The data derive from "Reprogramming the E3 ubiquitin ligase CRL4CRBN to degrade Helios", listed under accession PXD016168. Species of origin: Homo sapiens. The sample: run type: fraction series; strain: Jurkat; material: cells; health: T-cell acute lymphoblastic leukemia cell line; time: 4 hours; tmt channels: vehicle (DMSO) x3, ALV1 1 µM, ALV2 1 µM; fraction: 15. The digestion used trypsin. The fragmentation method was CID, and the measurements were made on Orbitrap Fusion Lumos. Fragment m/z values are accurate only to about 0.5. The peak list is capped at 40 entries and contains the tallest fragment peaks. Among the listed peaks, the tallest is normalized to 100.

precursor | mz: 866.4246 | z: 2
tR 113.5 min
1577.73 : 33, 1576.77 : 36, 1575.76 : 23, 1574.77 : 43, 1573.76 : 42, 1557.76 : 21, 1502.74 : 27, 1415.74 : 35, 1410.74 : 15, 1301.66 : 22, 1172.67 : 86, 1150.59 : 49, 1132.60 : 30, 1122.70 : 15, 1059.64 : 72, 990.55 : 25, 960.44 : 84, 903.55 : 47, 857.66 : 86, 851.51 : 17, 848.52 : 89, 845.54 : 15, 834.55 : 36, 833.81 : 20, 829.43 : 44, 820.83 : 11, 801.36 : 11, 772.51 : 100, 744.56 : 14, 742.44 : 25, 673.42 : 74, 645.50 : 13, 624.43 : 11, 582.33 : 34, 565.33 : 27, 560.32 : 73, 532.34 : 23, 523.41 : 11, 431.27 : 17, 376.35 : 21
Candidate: [TMT6plex]-SNELVMSC[Carbamidomethyl]PYFR - 99%
Calculated monoisotopic mass: 1730.8323 Da
Mass error: +1.4 ppm
Bond coverage: 10 of 11
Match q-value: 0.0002
From protein: Signal-induced proliferation-associated 1-like protein 1 (SIPA1L1, O43166)
Protein positions: 407-418
Neutral mass: 1730.835 Da
Order not fixed by the main ion series: P9-Y10
Explained peaks:
1577.73 : 33 (unknown), 1576.77 : 36 (unknown), 1575.76 : 23 (unknown), 1574.77 : 43 (unknown), 1573.76 : 42 (unknown), 1557.76 : 21 (b11), 1502.74 : 27 (unknown), 1415.74 : 35 (y11), 1410.74 : 15 (b10), 1301.66 : 22 (y10), 1172.67 : 86 (y9), 1150.59 : 49 (b8), 1132.60 : 30 (b8-H2O), 1122.70 : 15 (a8), 1059.64 : 72 (y8), 990.55 : 25 (b7), 960.44 : 84 (y7), 903.55 : 47 (b6), 857.66 : 86 (precursor-H2O++), 851.51 : 17 (unknown), 848.52 : 89 (unknown), 845.54 : 15 (unknown), 834.55 : 36 (unknown), 833.81 : 20 (unknown), 829.43 : 44 (y6), 820.83 : 11 (unknown), 801.36 : 11 (unknown), 772.51 : 100 (b5), 744.56 : 14 (a5), 742.44 : 25 (y5), 673.42 : 74 (b4), 645.50 : 13 (a4), 624.43 : 11 (unknown), 582.33 : 34 (y4), 565.33 : 27 (y4-NH3), 560.32 : 73 (b3), 532.34 : 23 (a3), 523.41 : 11 (unknown), 431.27 : 17 (b2), 376.35 : 21 (unknown)